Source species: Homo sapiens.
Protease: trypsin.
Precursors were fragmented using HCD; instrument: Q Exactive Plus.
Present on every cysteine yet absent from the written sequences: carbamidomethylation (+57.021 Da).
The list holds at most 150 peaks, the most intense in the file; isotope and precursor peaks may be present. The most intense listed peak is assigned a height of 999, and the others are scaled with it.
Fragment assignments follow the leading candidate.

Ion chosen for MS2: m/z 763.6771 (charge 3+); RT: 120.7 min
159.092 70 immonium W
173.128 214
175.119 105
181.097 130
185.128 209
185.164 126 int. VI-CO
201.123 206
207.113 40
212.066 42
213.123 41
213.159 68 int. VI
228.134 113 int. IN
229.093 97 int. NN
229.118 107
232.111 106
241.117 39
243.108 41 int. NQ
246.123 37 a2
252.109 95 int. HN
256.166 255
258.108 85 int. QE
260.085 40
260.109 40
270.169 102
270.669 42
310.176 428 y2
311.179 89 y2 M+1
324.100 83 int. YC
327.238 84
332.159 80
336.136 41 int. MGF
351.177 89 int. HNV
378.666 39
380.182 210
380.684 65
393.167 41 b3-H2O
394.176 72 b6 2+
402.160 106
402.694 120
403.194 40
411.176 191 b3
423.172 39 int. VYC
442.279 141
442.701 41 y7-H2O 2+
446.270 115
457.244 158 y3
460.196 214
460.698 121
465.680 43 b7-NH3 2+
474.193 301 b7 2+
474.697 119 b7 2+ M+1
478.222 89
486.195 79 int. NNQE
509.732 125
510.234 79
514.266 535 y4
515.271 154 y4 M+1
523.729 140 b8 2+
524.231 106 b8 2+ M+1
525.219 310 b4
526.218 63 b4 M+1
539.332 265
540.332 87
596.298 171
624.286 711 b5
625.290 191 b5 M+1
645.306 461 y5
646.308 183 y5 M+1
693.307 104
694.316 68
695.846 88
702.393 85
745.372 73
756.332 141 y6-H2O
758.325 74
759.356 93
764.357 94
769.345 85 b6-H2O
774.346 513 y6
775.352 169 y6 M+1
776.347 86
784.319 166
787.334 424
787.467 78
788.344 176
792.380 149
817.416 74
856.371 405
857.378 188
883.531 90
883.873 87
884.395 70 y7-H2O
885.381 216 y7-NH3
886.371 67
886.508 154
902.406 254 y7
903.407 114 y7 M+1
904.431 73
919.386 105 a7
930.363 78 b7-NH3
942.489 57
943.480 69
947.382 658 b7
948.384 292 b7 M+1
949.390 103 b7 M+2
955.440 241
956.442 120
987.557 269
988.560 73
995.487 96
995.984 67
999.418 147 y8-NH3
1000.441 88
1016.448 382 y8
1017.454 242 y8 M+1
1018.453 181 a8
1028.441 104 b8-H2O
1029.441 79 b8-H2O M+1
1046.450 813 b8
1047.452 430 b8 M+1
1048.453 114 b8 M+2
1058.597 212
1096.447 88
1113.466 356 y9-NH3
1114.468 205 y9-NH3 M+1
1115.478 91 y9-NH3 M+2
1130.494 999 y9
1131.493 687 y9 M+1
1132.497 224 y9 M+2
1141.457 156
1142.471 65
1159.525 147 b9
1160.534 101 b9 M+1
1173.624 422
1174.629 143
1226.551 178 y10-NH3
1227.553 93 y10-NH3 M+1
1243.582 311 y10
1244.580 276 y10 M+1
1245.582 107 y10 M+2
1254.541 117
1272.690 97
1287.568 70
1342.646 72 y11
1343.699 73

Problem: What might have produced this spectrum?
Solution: SWHNVYCVINNQEMGFYK - 0.99

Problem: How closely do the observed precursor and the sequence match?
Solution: theoretical_mz=763.6787; error=-2.1 ppm.

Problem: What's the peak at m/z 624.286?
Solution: Peak at m/z 624.286, assigned b5: the first 5 residues (SWHNV), charge 1+.

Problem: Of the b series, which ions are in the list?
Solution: b3, b4, b5, b6, b7, b8 and b9.

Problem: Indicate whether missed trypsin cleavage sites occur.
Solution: Missed sites: 0.